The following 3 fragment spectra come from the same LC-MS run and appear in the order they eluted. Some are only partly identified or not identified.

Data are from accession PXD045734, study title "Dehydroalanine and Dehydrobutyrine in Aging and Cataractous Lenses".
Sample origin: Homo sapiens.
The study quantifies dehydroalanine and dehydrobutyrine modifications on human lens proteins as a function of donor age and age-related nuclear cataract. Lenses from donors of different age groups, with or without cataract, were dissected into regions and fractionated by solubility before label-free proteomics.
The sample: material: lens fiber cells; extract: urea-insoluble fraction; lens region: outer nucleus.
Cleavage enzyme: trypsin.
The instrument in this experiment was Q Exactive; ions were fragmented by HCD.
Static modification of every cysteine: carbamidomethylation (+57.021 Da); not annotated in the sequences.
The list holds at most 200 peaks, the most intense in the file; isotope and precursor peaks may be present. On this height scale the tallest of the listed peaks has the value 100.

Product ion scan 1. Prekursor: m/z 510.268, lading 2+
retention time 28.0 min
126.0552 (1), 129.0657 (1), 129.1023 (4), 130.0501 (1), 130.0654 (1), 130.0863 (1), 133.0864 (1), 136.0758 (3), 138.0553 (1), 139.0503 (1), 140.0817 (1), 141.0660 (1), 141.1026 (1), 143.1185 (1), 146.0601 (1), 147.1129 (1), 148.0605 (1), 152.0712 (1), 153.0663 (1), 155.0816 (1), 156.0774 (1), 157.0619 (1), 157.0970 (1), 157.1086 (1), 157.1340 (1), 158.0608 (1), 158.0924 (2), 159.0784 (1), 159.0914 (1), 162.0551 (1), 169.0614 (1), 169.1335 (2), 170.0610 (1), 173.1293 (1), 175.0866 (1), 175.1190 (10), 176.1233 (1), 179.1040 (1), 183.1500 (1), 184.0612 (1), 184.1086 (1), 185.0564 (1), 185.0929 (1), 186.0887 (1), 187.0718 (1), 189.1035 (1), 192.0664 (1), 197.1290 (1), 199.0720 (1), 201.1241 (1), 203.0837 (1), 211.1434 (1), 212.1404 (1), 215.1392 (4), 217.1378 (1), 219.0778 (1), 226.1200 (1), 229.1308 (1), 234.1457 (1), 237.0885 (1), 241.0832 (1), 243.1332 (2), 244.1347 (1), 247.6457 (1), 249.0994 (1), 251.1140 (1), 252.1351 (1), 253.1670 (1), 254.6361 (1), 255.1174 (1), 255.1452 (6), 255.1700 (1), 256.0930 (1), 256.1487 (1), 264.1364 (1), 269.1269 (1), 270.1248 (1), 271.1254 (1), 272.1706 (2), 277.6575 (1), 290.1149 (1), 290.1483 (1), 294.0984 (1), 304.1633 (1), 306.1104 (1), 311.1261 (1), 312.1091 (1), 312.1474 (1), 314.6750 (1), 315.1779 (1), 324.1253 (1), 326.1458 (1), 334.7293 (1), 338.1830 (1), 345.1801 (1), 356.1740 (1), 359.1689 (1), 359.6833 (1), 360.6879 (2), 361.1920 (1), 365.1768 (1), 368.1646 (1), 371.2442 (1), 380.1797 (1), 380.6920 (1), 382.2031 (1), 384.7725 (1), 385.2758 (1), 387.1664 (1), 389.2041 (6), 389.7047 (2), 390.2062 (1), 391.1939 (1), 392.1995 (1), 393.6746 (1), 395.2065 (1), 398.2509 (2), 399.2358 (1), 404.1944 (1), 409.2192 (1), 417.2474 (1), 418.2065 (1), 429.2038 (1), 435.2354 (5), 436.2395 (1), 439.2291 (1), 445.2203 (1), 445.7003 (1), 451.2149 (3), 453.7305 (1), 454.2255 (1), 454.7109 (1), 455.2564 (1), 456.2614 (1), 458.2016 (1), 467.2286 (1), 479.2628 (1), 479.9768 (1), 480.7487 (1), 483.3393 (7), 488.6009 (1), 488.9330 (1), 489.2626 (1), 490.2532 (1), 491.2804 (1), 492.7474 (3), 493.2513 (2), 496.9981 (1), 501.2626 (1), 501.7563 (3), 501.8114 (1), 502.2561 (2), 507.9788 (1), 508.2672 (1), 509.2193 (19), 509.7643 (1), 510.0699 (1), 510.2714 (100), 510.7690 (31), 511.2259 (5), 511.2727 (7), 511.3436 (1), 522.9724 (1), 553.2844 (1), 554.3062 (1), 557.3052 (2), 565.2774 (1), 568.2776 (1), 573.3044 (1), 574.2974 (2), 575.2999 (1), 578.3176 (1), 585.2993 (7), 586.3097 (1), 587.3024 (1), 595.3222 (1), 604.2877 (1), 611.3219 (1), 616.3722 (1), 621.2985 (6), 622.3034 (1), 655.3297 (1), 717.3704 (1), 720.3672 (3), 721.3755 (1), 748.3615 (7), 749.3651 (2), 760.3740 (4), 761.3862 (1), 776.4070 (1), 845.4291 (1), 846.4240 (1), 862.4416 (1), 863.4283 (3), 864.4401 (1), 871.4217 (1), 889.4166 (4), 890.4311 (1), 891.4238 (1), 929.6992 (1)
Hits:
1. LERGEYPR | confident, 99%
Modified residues: none | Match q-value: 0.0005 | From protein: Beta-crystallin A3 (CRYBA1, P05813) | Species: Homo sapiens | Peptide ends: one end was not made by the enzyme
Fragment matches: 136.0758 is imm(Y); 157.1086 is y1-H2O; 158.0924 is y1-NH3; 159.0784 is GE-CO internal; 169.0614 is GE-H2O internal; 175.1190 is y1; 176.1233 is y1 13C; 187.0718 is GE internal; 215.1392 is a2; 243.1332 is b2; 244.1347 is b2 13C; 255.1452 is y2-NH3; 256.1487 is y2-NH3 13C; 272.1706 is y2; 371.2442 is a3; 380.6920 is y6-NH3²⁺; 389.2041 is y6²⁺; 389.7047 is y6²⁺ 13C; 390.2062 is y6²⁺ 13C2; 399.2358 is b3; 418.2065 is y3-NH3; 435.2354 is y3; 436.2395 is y3 13C; 439.2291 is b4-NH3; 453.7305 is y7²⁺; 456.2614 is b4; 501.2626 is precursor-H2O²⁺; 501.7563 is precursor-NH3²⁺; 502.2561 is precursor-NH3²⁺ 13C; 510.2714 is precursor²⁺; 510.7690 is precursor²⁺ 13C; 511.2727 is precursor²⁺ 13C2; 557.3052 is a5; 568.2776 is b5-NH3; 585.2993 is b5; 621.2985 is y5; 622.3034 is y5 13C; 720.3672 is a6; 721.3755 is a6 13C; 748.3615 is b6; 749.3651 is b6 13C; 760.3740 is y6-NH3; 889.4166 is y7-NH3

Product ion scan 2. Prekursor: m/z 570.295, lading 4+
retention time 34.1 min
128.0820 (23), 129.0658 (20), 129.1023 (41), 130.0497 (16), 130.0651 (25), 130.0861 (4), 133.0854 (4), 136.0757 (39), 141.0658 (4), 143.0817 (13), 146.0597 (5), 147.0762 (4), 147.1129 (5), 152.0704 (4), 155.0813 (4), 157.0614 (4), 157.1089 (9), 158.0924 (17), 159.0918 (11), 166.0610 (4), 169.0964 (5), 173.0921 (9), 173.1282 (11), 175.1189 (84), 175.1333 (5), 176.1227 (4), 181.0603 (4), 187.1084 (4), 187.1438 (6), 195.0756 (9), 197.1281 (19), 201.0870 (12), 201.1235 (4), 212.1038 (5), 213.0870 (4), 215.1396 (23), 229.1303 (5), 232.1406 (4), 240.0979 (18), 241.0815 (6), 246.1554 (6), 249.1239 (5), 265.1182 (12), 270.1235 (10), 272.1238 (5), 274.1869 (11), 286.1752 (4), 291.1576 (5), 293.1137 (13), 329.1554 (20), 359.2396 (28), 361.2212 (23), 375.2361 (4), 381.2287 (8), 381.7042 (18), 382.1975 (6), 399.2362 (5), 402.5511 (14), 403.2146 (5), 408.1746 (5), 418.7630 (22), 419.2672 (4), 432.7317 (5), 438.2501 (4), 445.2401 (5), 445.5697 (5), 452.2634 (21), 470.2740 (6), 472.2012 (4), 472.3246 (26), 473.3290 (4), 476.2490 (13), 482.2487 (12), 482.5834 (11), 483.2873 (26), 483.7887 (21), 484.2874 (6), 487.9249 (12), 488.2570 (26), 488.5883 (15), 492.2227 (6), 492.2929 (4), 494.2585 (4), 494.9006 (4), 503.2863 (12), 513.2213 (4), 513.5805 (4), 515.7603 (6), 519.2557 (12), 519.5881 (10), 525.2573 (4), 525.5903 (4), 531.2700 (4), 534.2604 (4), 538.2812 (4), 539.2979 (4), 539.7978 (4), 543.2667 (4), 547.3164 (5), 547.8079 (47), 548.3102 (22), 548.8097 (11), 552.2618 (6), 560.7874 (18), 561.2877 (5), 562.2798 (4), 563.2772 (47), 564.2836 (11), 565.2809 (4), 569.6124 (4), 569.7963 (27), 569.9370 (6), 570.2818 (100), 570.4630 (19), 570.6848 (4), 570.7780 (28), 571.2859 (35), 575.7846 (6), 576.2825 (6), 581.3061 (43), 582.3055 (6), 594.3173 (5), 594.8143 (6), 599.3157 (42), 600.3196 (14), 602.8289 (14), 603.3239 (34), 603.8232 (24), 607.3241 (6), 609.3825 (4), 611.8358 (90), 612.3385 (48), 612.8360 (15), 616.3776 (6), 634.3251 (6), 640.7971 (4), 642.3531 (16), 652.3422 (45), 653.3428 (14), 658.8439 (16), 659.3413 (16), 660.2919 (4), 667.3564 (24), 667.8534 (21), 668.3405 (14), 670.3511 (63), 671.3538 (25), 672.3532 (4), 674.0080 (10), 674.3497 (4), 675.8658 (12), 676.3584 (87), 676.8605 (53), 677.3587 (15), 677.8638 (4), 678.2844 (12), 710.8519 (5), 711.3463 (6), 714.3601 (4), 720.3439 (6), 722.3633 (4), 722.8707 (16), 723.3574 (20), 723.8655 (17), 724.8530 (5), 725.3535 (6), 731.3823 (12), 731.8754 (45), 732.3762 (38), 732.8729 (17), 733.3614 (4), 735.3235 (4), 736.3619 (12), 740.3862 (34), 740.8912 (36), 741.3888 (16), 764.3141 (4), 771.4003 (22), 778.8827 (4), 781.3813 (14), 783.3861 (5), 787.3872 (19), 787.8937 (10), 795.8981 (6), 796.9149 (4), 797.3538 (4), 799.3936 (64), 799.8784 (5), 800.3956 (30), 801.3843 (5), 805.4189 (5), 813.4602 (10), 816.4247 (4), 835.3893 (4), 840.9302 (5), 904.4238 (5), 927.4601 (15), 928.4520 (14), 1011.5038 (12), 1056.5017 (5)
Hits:
1. EIRAEAEQQ[Deamidated]QQ[Deamidated]ERAHLLAR | leaning, 70%
2. EIRAEAEQ[Deamidated]QQQ[Deamidated]ERAHLLAR | doubtful, 15%
3. EIRAEAEQQ[Deamidated]Q[Deamidated]QERAHLLAR | doubtful, 10%
These differ only in where the modification sits.
From protein: Phakinin (BFSP2, Q13515) | Species: Homo sapiens
Fragment matches for the first candidate: 157.1089 is y1-H2O; 158.0924 is y1-NH3; 173.0921 is AE-CO internal; 175.1189 is y1; 176.1227 is y1 13C; 201.0870 is AE internal; 215.1396 is a2; 229.1303 is y2-NH3; 246.1554 is y2; 272.1238 is AEA internal; 291.1576 is b5-H2O²⁺; 359.2396 is y3; 381.2287 is b3-H2O; 399.2362 is b3; 418.7630 is y7²⁺; 419.2672 is y7²⁺ 13C; 452.2634 is b4-H2O; 470.2740 is b4; 472.3246 is y4; 473.3290 is y4 13C; 483.2873 is y8²⁺; 483.7887 is y8²⁺ 13C; 484.2874 is y8²⁺ 13C2; 539.2979 is y9-NH3²⁺; 539.7978 is y9-NH3²⁺ 13C; 547.8079 is y9²⁺; 548.3102 is y9²⁺ 13C; 548.8097 is y9²⁺ 13C2; 581.3061 is b5-H2O; 582.3055 is b5-H2O 13C; 599.3157 is b5; 600.3196 is b5 13C; 602.8289 is y10-H2O²⁺; 603.3239 is y10-NH3²⁺; 603.8232 is y10-NH3²⁺ 13C; 609.3825 is y5; 611.8358 is y10²⁺; 612.3385 is y10²⁺ 13C; 612.8360 is y10²⁺ 13C2; 642.3531 is a6; 652.3422 is b6-H2O; 653.3428 is b6-H2O 13C; 667.3564 is y11-H2O²⁺; 667.8534 is y11-H2O²⁺ 13C; 670.3511 is b6; 671.3538 is b6 13C; 672.3532 is b6 13C2; 676.3584 is y11²⁺; 676.8605 is y11²⁺ 13C; 677.3587 is y11²⁺ 13C2; 677.8638 is y11²⁺ 13C3; 731.3823 is y12-H2O²⁺; 731.8754 is y12-NH3²⁺; 732.3762 is y12-NH3²⁺ 13C; 732.8729 is y12-NH3²⁺ 13C2; 740.3862 is y12²⁺; 740.8912 is y12²⁺ 13C; 741.3888 is y12²⁺ 13C2; 771.4003 is a7; 781.3813 is b7-H2O; 795.8981 is y13-H2O²⁺; 799.3936 is b7; 799.8784 is b13²⁺; 800.3956 is b7 13C; 835.3893 is b14²⁺; 927.4601 is b8; 1056.5017 is b9

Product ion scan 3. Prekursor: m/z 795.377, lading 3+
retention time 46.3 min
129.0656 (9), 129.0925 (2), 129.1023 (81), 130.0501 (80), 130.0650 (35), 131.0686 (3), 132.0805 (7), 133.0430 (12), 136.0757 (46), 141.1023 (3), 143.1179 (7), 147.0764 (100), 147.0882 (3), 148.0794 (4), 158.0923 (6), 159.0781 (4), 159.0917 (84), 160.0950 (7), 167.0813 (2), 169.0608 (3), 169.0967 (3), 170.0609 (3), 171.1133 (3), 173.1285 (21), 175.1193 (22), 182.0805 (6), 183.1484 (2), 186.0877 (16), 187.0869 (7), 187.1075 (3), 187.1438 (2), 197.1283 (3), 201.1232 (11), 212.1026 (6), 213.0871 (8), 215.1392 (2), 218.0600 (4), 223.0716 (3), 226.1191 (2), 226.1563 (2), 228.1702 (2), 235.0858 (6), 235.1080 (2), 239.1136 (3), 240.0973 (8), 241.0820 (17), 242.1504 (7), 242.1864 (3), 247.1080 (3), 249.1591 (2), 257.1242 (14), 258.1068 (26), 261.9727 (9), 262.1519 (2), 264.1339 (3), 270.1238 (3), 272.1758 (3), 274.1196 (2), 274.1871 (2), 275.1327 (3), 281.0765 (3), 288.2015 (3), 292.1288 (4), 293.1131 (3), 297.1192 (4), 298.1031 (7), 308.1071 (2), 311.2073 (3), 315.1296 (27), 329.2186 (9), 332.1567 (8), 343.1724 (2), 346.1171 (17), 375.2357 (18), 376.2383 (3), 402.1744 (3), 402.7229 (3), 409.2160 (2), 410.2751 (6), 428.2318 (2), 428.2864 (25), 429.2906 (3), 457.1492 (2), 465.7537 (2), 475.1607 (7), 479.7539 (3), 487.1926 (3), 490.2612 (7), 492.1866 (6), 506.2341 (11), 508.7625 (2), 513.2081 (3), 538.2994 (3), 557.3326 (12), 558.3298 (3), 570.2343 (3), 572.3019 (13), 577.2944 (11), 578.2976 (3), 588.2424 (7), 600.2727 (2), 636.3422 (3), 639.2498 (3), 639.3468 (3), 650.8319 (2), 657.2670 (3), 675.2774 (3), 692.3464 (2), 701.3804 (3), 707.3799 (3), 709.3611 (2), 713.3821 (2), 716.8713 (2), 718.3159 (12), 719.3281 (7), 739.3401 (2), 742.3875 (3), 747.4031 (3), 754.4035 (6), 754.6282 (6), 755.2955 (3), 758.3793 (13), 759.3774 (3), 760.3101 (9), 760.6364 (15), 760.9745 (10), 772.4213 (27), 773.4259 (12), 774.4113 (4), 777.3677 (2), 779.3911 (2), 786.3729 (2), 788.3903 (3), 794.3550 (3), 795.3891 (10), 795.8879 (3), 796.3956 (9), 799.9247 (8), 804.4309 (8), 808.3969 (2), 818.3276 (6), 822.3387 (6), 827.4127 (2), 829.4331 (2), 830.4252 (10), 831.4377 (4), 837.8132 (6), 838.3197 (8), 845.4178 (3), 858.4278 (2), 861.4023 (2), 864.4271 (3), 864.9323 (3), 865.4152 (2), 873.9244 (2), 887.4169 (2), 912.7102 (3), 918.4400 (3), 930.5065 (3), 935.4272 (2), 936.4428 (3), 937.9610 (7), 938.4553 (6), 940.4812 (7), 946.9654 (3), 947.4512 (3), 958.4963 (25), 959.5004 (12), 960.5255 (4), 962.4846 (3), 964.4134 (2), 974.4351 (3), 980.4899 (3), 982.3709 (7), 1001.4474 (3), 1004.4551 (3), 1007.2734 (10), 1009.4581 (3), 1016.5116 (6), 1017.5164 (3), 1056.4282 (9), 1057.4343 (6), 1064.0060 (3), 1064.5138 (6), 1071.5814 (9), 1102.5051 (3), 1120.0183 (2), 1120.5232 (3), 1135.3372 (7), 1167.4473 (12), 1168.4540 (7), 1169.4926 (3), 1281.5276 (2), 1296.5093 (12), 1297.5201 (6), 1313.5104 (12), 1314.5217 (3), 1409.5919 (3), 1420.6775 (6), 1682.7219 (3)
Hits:
1. SLKVESGAWIGYEHTSFCGQQ | confident, 99%
Modified residues: only the fixed ones | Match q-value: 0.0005 | From protein: Beta-crystallin A3 (CRYBA1, P05813) | Species: Homo sapiens | Peptide ends: one end was not made by the enzyme
Fragment matches: 129.0656 is y1-H2O; 130.0501 is y1-NH3; 133.0430 is imm(C(cam)); 136.0757 is imm(Y); 143.1179 is IG-CO internal; 147.0764 is y1; 148.0794 is y1 13C; 158.0923 is GQ-CO internal; 159.0917 is imm(W); 160.0950 is imm(W) 13C; 171.1133 is IG internal; 173.1285 is a2; 186.0877 is GQ internal; 201.1232 is b2; 218.0600 is CG internal; 228.1702 is KV internal; 235.1080 is SF internal; 239.1136 is HT internal; 242.1864 is LK internal; 257.1242 is y2-H2O; 258.1068 is y2-NH3; 275.1327 is y2; 293.1131 is YE internal; 308.1071 is FC internal; 311.2073 is b3-H2O; 315.1296 is y3-NH3; 329.2186 is b3; 332.1567 is y3; 346.1171 is CGQ internal; 402.1744 is SGAW internal; 410.2751 is b4-H2O; 428.2318 is GAWI internal; 428.2864 is b4; 429.2906 is b4 13C; 475.1607 is y4-NH3; 479.7539 is b9²⁺; 487.1926 is GYEH internal; 492.1866 is y4; 557.3326 is b5; 639.2498 is y5; 657.2670 is y11²⁺; 701.3804 is b7; 754.4035 is b8-H2O; 772.4213 is b8; 773.4259 is b8 13C; 779.3911 is b14²⁺; 864.4271 is b16-H2O²⁺; 864.9323 is b16-H2O²⁺ 13C; 930.5065 is a9; 937.9610 is b17-H2O²⁺; 938.4553 is b17-H2O²⁺ 13C; 940.4812 is b9-H2O; 946.9654 is b17²⁺; 958.4963 is b9; 959.5004 is b9 13C; 1071.5814 is b10; 1296.5093 is y11-NH3; 1297.5201 is y11-NH3 13C; 1313.5104 is y11; 1314.5217 is y11 13C; 1409.5919 is y12-NH3